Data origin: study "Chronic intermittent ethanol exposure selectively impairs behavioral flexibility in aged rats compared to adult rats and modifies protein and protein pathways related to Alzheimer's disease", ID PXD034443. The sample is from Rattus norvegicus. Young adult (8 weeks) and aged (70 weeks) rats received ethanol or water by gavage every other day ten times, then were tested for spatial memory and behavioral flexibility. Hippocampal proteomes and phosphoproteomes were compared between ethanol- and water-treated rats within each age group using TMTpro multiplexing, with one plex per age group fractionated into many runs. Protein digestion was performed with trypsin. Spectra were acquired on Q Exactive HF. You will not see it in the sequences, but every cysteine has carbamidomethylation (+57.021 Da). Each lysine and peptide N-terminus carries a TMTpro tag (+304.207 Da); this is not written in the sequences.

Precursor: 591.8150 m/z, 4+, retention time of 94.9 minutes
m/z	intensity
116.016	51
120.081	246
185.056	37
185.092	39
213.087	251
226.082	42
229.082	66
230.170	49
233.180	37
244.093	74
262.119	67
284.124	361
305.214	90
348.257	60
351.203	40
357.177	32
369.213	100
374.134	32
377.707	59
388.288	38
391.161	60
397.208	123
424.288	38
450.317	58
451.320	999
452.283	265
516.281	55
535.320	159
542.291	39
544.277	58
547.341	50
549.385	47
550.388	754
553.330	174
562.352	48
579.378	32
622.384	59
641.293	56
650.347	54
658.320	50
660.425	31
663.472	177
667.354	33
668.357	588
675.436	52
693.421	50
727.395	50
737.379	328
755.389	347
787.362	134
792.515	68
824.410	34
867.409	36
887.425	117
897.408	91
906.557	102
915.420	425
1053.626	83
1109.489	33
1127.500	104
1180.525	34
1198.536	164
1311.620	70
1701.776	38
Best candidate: FTDSCPDALFNELVK, very high, 99%
Molecular formula: C94[13C]14H168N20[15N]4O32S
Calculated mass: 2363.2328 Da
Precursor mass error: -0.8 ppm
Bonds covered: 13 of 14
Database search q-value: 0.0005
Protein: Syntaxin-binding protein 1 (Stxbp1, P61765)
Specificity: one end was not made by the enzyme
Ion assignments: 451.320 = y1, 550.388 = y2, 668.357 = b3, 915.420 = b5, 284.124 = internal-PDA, 755.389 = b4, 737.379 = b4-18, 452.283 = b1, 213.087 = internal-PD, 120.081 = imm. F, 663.472 = y3, 553.330 = b2, 1198.536 = b8, 535.320 = b2-18, 397.208 = internal-PDAL, 887.425 = a5, 1127.500 = b7, 906.557 = y5, 897.408 = b5-18, 305.214 = cleaved tag, 1053.626 = y6, 244.093 = internal-NE, 1311.620 = b9, 792.515 = y4, 262.119 = internal-FN, 391.161 = internal-FNE, 544.277 = internal-PDALF, 650.347 = b3-18, 727.395 = a4, 658.320 = internal-PDALFN, 226.082 = internal-NE-18, 185.092 = internal-PD-28, 1701.776 = b12, 424.288 = a1, 1180.525 = b8-18, 1109.489 = b7-18, 357.177 = internal-NEL